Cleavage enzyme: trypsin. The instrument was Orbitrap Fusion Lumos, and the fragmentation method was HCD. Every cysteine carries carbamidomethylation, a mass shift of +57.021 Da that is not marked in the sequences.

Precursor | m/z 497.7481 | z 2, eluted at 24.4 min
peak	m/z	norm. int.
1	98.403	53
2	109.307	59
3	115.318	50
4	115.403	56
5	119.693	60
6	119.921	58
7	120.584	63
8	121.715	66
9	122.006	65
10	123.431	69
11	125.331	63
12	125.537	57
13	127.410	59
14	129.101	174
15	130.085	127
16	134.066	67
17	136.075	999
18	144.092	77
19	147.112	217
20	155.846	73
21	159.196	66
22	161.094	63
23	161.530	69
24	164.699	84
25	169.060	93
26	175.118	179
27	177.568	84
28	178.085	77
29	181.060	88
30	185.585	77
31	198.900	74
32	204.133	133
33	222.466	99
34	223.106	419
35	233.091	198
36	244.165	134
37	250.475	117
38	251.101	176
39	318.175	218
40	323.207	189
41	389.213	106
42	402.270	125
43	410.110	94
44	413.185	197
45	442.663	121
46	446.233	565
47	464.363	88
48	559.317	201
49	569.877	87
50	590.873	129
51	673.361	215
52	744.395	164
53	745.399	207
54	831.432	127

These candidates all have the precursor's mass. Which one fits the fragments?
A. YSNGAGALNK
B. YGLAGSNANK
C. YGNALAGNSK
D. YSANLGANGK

D = YSANLGANGK. Matched b and y ions by option: 4 for A, 3 for B, 2 for C and 10 for D.

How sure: 0.99
Ions assigned: 147.11 = y1+ | 204.13 = y2+ | 318.18 = y3+ | 389.21 = y4+ | 446.23 = y5+ | 559.32 = y6+ | 673.36 = y7+ | 744.40 = y8+ | 831.43 = y9+ | 251.10 = b2+ | 129.10 = y1-H2O+ | 130.09 = y1-NH3+ | 233.09 = b2-H2O+ | 223.11 = a2+ | 136.08 = Imm-Y